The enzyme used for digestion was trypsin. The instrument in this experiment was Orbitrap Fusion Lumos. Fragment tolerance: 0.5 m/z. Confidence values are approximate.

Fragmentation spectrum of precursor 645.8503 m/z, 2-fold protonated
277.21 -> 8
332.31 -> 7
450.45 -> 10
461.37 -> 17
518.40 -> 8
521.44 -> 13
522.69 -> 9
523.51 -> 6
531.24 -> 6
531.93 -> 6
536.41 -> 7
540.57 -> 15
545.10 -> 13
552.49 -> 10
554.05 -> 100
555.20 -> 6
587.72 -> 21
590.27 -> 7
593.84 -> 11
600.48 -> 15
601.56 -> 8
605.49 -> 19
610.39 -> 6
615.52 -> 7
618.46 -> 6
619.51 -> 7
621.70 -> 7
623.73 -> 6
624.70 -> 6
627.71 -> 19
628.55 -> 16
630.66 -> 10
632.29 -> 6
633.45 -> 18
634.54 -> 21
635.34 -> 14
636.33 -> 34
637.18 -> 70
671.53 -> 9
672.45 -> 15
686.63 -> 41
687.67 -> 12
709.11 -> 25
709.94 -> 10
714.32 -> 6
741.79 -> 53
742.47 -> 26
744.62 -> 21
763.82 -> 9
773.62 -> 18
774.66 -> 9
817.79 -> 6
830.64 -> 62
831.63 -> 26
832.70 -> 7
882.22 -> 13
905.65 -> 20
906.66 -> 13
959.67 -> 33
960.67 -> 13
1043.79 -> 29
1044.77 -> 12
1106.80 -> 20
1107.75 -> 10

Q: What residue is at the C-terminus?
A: Lysine (K)

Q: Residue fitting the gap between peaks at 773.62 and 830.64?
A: The difference is 57.02, which corresponds to glycine (G), residue mass 57.02.

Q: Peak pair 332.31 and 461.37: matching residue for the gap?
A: A gap of 129.06 fits glutamate (E), residue mass 129.04.

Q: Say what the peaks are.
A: 554.05 = y10++ | 637.18 = p-H2O++ | 830.64 = y8+ | 686.63 = y6+ | 959.67 = y9+ | 1043.79 = b10+ | 1106.80 = y10+ | 605.49 = b6+ | 773.62 = y7+ | 461.37 = b4+ | 960.67 = y9+ M+1 | 1044.77 = b10+ M+1 | 687.67 = y6+ M+1 | 1107.75 = y10+ M+1 | 774.66 = y7+ M+1 | 518.40 = b5+ | 332.31 = b3+

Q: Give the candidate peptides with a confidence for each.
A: ALFEGSPELVTK, 99%

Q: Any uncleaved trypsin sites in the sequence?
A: Missed cleavages: none.

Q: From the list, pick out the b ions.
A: b3, b4, b5, b6 and b10.

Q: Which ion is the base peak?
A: m/z: 554.05 | Ion: y10++ | Description: the last 10 residues (FEGSPELVTK), charge 2+